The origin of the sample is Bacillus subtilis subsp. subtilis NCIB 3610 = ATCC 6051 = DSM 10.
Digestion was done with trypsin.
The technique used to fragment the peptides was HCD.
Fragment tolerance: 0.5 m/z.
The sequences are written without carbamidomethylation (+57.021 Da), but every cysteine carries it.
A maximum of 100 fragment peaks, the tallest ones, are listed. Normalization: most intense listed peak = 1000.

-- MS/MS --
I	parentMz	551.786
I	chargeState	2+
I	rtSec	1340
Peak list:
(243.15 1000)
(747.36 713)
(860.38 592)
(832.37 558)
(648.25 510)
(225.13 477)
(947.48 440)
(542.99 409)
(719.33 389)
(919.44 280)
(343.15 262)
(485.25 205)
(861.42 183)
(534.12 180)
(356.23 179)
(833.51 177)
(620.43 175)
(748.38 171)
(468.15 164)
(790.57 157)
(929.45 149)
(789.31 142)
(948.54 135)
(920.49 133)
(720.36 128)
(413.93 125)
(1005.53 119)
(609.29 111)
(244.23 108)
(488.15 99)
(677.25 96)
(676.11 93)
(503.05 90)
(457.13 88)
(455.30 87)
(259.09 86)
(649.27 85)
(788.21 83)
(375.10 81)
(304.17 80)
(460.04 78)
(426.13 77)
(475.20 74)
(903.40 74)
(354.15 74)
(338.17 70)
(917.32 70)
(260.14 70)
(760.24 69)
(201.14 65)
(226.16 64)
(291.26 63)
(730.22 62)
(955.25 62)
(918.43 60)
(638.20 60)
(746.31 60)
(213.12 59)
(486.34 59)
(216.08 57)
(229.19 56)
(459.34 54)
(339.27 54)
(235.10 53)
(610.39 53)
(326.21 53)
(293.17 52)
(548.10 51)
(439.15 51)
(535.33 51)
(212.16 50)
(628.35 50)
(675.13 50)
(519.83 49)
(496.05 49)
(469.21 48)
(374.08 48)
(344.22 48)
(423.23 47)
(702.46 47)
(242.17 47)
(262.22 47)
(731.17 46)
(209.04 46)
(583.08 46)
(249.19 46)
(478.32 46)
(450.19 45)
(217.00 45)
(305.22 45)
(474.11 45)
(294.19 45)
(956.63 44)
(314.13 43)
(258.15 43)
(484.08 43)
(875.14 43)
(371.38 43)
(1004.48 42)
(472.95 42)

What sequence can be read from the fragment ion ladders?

Precursor neutral mass is 1101.557 Da (m/z 551.786, charge state 2+).

Series: y; read from: C-terminus; start: water plus a proton (19.018):
y2 243.15: +224.13 = a gap consistent with H + S
y3 356.23: +113.08 = L/I
y4 455.30: +99.07 = V
How far from the last y ion to MH+? 647.26 = a gap, left open

b series, read from the N-terminus, beginning at a proton (1.007):
b ion 343.15: +342.14 = a gap consistent with R + W
b ion 485.25: +142.10 = a mass that would fit A + A
b ion 648.25: +163.00 = Y
b ion 747.36: +99.11 = V
b ion 860.38: +113.02 = L/I
b ion 947.48: +87.10 = S
Delta (MH+ - H2O - last b): 137.07 = H

Putting the steps together: {342.14}{142.10}YVLSH. This is not a full sequence. L stands for leucine or isoleucine, which have the same mass.

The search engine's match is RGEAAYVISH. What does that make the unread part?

342.14 Da is RGE, whose residues add up to 342.165.
142.10 Da is AA, whose residues add up to 142.074.
Peptide mass: 1101.557 Da (calculated).

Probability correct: 0.99
Marked peaks: 225.13 = y2-H2O, 243.15 = y2, 326.21 = b3-NH3, 338.17 = y3-H2O, 343.15 = b3, 356.23 = y3, 455.30 = y4, 468.15 = b5-NH3, 469.21 = b5-NH3 iso1, 485.25 = b5, 486.34 = b5 iso1, 542.99 = precursor-H2O^2, 648.25 = b6, 649.27 = b6 iso1, 747.36 = b7, 748.38 = b7 iso1, 860.38 = b8, 861.42 = b8 iso1, 919.44 = a9, 929.45 = b9-H2O, 947.48 = b9, 948.54 = b9 iso1